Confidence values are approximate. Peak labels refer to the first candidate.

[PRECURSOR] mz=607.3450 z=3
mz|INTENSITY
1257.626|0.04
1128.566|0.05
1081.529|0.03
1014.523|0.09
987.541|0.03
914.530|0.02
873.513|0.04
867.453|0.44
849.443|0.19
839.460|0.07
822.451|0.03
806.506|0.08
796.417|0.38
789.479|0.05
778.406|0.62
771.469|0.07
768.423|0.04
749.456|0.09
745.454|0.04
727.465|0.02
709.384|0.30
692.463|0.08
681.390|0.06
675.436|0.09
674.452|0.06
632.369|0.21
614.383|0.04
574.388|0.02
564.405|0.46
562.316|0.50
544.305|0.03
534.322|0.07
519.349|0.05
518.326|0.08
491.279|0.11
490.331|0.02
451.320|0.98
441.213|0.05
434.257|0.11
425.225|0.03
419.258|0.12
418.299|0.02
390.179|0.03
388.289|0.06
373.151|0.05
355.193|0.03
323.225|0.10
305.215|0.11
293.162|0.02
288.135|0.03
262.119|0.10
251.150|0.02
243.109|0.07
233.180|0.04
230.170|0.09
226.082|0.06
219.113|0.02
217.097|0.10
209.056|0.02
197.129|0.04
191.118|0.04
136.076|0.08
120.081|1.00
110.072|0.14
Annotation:
| m/z | ion |
|---|---|
| 120.08 | imm. F |
| 451.32 | y1 |
| 778.41 | b5-H2O |
| 562.32 | b3 |
| 564.41 | y2 |
| 867.45 | b6 |
| 796.42 | b5 |
| 709.38 | b4 |
| 849.44 | b6-H2O |
| 434.26 | b1 |
| 305.22 | cleaved tag |
| 491.28 | b2 |
| 262.12 | int. FN |
| 1014.52 | b7 |
| 675.44 | y3-NH3 |
| 806.51 | y4 |
| 692.46 | y3 |
| 243.11 | int. NQ |
| 534.32 | a3 |
| 839.46 | a6 |
| 681.39 | a4 |
| 674.45 | y3-H2O |
| 1128.57 | b8 |
| 789.48 | y4-NH3 |
| 768.42 | a5 |
| 191.12 | int. AF-CO |
| 544.31 | b3-H2O |
| 390.18 | int. FNQ |
| 219.11 | int. AF |
Call: (tmtpro)-EGAFSAFNQLK(tmtpro)
ID confidence: confident, 99%
Mods: a TMTpro tag on the N-terminus and a TMTpro tag on K11; Elemental formula: C71[13C]14H132N16[15N]4O23; Precursor error: +0.4 ppm; Bonds covered: 10 of 10; Protein's organism: Python bivittatus

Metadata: The sample derives from Python bivittatus. Digested with trypsin. MS/MS acquired on Q Exactive HF-X. Note that fragments of known charge are reported as if singly charged.